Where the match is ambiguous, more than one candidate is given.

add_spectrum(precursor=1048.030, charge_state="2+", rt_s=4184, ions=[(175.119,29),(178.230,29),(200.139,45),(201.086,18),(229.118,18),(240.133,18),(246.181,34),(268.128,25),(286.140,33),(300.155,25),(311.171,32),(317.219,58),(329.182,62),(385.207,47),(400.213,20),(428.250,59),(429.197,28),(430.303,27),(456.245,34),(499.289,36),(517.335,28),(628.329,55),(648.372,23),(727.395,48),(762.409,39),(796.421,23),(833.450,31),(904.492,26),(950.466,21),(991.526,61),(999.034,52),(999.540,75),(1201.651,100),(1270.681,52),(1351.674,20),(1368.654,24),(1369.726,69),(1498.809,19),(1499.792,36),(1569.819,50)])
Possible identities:
#1 AKEVAEVS(+79.97)PLSAANMSIAVK - 99%
Mods: phosphorylation on S8 | Explained intensity: 80% | Bonds covered: 16 of 19 | Protein match: Voltage-dependent P/Q-type calcium channel subunit alpha-1A (Cacna1a, P97445) | Protein's organism: Mus musculus | Order not shown by the fragments: A1-K2, P9-L10, V19-K20
Peaks accounted for: {"b_2": 200.139, "internal AE": 201.086, "internal EV": 229.118, "y_2": 246.181, "internal EVA": 300.155, "b_3-H2O": 311.171, "y_3": 317.219, "b_3": 329.182, "b_4": 428.250, "internal EVAE": 429.197, "y_4": 430.303, "b_5": 499.289, "y_5": 517.335, "b_6": 628.329, "y_6": 648.372, "b_7": 727.395, "y_7": 762.409, "b_8-H3PO4": 796.421, "y_8": 833.450, "y_9": 904.492, "y_10": 991.526, "p-H3PO4(2+)": 999.034, "p-H3PO4(2+) isotope": 999.540, "y_12": 1201.651, "y_13-H3PO4": 1270.681, "y_13": 1368.654, "y_14-H3PO4": 1369.726, "y_15-H3PO4": 1498.809, "y_16-H3PO4": 1569.819}

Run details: organism=Mus musculus. Sample conditions: strain: C57; material: sensorimotor cortex homogenate; treatment: alpha-synuclein preformed fibrils; time: 3 months post-injection; extract: phosphopeptide enrichment (PolyMAC). Digested with trypsin. Measured on Orbitrap Fusion Lumos (HCD).